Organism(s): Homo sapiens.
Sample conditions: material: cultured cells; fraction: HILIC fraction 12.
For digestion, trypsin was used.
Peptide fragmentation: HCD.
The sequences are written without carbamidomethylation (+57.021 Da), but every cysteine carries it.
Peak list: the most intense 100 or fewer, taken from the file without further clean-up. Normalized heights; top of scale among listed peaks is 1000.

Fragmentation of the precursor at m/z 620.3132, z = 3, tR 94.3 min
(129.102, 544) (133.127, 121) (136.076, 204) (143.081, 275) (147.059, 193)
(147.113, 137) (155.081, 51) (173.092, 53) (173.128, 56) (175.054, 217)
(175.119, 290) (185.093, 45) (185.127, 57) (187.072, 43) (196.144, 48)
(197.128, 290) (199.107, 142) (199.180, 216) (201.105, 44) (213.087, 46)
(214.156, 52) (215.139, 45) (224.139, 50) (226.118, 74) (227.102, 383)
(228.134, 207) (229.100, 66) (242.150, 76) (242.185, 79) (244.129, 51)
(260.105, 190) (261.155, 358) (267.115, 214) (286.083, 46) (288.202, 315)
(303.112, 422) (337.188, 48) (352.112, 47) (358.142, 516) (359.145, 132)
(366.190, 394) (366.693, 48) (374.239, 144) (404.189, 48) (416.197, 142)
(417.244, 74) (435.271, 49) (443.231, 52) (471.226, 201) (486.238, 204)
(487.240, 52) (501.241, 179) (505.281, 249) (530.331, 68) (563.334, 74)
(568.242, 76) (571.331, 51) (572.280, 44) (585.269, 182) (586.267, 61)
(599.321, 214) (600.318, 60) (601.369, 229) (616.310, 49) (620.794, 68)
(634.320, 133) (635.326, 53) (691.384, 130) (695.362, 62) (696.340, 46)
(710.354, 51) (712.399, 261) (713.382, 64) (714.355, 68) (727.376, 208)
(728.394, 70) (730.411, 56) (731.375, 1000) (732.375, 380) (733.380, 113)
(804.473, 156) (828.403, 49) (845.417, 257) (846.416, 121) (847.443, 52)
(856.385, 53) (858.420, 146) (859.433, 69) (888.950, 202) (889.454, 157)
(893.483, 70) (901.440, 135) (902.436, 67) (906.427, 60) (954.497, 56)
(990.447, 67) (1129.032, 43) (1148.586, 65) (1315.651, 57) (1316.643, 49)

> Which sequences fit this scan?
(+43.01)-MQLKPMEINPEMLNK (firm)

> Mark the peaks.
y1-H2O: 129.102
a1: 147.059
y1: 147.113
b1: 175.054
y2-NH3: 244.129
y2: 261.155
b2-NH3: 286.083
b2: 303.112
int PME: 358.142
int PME isotope: 359.145
y6 2+: 366.190
y6 2+ isotope: 366.693
y3: 374.239
b3: 416.197
int PMEI: 471.226
int KPME: 486.238
int KPME isotope: 487.240
y4: 505.281
int PMEIN: 585.269
y5-H2O: 616.310
y5: 634.320
y5 isotope: 635.326
y6-NH3: 714.355
y6: 731.375
y6 isotope: 732.375
y6 2nd isotope: 733.380
y7: 845.417
y7 isotope: 846.416
y11: 1315.651
y11 isotope: 1316.643

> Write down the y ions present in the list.
y1, y2, y3, y4, y5, y6, y7 and y11.